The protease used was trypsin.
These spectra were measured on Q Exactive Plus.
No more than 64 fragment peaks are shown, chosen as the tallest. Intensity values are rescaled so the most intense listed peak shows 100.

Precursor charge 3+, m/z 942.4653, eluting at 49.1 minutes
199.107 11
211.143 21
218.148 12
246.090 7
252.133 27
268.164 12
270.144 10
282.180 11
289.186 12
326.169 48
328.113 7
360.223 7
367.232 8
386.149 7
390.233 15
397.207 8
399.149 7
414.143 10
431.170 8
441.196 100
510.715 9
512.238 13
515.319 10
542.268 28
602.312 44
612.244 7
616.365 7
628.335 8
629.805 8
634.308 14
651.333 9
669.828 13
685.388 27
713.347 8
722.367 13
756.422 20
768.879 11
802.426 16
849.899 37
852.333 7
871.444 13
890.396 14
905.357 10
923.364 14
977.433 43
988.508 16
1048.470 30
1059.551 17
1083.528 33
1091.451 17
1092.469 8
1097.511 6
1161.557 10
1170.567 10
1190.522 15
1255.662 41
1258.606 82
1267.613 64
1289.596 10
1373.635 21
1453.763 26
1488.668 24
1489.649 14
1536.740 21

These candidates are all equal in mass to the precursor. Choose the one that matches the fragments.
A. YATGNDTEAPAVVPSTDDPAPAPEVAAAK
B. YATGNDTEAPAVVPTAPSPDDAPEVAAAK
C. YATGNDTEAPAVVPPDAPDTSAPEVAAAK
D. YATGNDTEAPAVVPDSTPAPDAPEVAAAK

B: YATGNDTEAPAVVPTAPSPDDAPEVAAAK.

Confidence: fairly confident
Fragment assignments: 218.148 y2, 289.186 y3, 360.223 y4, 685.388 y7, 756.422 y8, 871.444 y9, 1083.528 y11, 542.268 y11++, 1170.567 y12, 1267.613 y13, 634.308 y13++, 669.828 y14++, 1536.740 y16, 768.879 y16++, 852.333 b8, 923.364 b9, 1091.451 b11, 1190.522 b12, 1289.596 b13, 905.357 b9-H2O, 252.133 internal PTA-H2O, 268.164 internal PAV, 270.144 internal PTA, 326.169 internal PEV, 328.113 internal PDD, 367.232 internal PAVV, 397.207 internal APEV, 399.149 internal PDDA